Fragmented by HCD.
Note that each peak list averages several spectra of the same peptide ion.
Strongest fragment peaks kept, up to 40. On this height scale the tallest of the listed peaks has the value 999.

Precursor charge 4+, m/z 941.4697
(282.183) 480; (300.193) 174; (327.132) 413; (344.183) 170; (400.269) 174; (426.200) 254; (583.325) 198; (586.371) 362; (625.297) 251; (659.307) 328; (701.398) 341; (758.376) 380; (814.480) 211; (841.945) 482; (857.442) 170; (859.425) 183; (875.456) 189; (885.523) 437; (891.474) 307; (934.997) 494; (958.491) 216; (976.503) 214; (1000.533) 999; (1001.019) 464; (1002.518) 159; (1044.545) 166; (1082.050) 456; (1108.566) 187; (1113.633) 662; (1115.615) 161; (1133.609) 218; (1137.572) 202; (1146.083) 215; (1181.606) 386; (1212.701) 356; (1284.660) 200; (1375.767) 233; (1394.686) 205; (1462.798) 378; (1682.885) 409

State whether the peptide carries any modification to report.
None to report.

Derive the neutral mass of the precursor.
3761.850 Da [(m/z − 1.00728) × 4].

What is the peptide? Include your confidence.
VTVVDDFVTPDNVAQYMSVGYSYVIDAIDSVRPK
Estimated confidence: 99%

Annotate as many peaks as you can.
b3-H2O = 282.183, b3 = 300.193, int(PDN) = 327.132, y3 = 400.269, int(PDNV) = 426.200, y5 = 586.371, int(PDNVAQ) = 625.297, y6 = 701.398, b7-H2O = 758.376, y7 = 814.480, y15++ = 841.945, b8-H2O = 857.442, b8 = 875.456, y8 = 885.523, y16++ = 891.474, y17++ = 934.997, b9-H2O = 958.491, b9 = 976.503, y19++ = 1082.050, y10 = 1113.633, y20-NH3++ = 1137.572, y20++ = 1146.083, y21++ = 1181.606, y11 = 1212.701, y12 = 1375.767, y13 = 1462.798, y15 = 1682.885

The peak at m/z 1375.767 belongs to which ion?
m/z: 1375.767 | Ion: y12 | Description: the last 12 residues (YVIDAIDSVRPK), charge 1+

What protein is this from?
tRNA threonylcarbamoyladenosine dehydratase (tcdA, Q46927), residues 102 to 135.